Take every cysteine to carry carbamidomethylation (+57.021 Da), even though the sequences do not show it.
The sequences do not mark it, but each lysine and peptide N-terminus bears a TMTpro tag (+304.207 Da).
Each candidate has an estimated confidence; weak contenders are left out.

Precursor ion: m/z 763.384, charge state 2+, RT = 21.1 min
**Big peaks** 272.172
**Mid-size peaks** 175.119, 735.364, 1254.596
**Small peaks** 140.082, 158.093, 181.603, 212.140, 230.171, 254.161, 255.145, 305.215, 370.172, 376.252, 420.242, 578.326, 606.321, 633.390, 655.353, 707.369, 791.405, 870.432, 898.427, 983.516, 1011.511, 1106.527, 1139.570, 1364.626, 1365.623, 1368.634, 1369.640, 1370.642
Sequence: DWEYIQDPR
Probability correct: 0.99
Modified residues: only the fixed ones
Formula: C63[13C]7H101N15[15N]2O21
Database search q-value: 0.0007
Protein match: Neuropilin-2 (Nrp2, O35375)
Position in protein: 534-542
Assignments: y1-NH3+ at 158.093; y1+ at 175.119; y2-H2O+ at 254.161; y2-NH3+ at 255.145; y2+ at 272.172; tag ion at 305.215; y3-NH3+ at 370.172; b1+ at 420.242; a2+ at 578.326; b2+ at 606.321; a3+ at 707.369; b3+ at 735.364; y6+ at 791.405; a4+ at 870.432; b4+ at 898.427; a5+ at 983.516; b5+ at 1011.511; y8+ at 1106.527; b6+ at 1139.570; b7+ at 1254.596

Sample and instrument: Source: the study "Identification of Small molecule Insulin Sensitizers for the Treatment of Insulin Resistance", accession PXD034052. The sample is from Mus musculus. The sample: multiplex: pooled TMTpro-16plex channels of mixed experimental conditions. Digestion: trypsin. Tandem mass spectra were obtained on Orbitrap Eclipse by means of HCD fragmentation.